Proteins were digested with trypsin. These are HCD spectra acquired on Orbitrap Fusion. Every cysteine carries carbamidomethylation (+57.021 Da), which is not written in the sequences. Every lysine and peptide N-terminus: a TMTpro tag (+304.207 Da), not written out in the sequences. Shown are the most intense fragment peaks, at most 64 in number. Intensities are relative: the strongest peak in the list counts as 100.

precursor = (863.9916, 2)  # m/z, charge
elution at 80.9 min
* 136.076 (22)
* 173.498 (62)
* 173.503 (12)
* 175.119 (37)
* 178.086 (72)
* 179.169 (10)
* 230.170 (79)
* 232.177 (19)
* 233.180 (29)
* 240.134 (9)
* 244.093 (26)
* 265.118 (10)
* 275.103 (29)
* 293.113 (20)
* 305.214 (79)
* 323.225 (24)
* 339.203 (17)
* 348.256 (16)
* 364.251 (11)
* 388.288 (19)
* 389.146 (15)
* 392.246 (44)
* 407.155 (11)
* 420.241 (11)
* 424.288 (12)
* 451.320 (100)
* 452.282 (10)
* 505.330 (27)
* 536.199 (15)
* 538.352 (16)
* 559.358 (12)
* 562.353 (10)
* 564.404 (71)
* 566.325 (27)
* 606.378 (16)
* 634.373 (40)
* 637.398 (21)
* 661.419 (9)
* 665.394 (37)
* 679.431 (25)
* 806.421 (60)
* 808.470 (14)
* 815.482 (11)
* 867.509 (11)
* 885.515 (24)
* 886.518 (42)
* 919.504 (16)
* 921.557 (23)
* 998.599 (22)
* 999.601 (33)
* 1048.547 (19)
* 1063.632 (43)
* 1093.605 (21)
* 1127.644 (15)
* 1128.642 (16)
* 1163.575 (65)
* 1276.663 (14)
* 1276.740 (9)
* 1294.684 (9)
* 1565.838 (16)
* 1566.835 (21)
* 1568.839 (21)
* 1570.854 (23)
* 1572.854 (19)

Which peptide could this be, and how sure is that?
SLEGDLEDLK (prob. 0.99)

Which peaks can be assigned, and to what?
305.214 whole tag, 364.251 a1, 392.246 b1, 451.320 y1, 505.330 b2, 564.404 y2, 606.378 a3, 634.373 b3, 661.419 y3-18, 679.431 y3, 806.421 b5, 808.470 y4, 919.504 b6, 921.557 y5, 1048.547 b7, 1093.605 y7, 1163.575 b8, 1276.663 b9
Probably mixed in: FNVPVSLESK, 2+, precursor 864.51. Ions: 538.352 y2, 566.325 b2, 665.394 b3, 867.509 y5, 1063.632 y7, 1276.740 y9